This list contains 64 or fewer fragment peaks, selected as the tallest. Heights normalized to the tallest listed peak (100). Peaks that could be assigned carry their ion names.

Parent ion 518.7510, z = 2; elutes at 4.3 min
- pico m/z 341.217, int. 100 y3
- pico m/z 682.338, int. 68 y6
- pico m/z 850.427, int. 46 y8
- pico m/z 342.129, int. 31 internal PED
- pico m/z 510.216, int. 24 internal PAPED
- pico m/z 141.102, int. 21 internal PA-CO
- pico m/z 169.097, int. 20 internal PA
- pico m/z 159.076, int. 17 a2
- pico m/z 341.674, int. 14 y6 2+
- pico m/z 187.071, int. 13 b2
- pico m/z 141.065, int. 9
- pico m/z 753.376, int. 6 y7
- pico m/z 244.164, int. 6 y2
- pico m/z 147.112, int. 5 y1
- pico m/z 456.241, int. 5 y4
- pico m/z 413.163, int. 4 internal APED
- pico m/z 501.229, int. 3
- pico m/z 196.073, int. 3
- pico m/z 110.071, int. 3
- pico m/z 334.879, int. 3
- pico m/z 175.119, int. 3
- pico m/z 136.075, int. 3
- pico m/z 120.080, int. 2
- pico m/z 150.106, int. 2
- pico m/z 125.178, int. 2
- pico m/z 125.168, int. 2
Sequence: GEPAPEDPPK
Confidence in the match: 99%
Mods: none
Monoisotopic mass: 1035.4873 Da
Precursor mass error: +0.2 ppm
Neutral mass: 1035.487 Da
Order not shown by the fragments: G1-E2, P5-E6

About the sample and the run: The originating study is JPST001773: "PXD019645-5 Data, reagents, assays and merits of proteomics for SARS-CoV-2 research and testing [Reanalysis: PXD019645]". Digestion of the proteins employed trypsin. Instrument used: Orbitrap Fusion Lumos.